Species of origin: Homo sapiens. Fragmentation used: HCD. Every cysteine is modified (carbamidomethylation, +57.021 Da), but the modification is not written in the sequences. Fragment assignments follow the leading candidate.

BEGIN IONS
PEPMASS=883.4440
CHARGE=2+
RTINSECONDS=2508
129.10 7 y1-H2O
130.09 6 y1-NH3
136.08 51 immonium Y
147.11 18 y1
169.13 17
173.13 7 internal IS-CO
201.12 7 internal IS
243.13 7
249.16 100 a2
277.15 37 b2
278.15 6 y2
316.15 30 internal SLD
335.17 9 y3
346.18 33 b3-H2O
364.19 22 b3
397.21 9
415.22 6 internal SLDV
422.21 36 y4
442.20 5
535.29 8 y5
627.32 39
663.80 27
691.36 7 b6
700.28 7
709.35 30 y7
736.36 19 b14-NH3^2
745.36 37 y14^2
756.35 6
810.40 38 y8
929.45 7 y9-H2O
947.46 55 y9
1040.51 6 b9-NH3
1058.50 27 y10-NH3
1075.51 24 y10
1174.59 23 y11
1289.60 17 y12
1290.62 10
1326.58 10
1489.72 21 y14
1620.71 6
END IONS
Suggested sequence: YISLDVQHTSSISGMK
Match probability: 0.99
Next best: none
Elemental formula: C76H124N20O26S
Calculated mass: 1764.8716 Da
Precursor error: +1.0 ppm
Bond coverage: 13 of 15
From protein: Intron Large complex component GCFC2 (GCFC2, P16383)
Location: 156-171
Protein's organism: Homo sapiens
Neutral mass: 1764.873 Da
Order not shown by the fragments: Y1-I2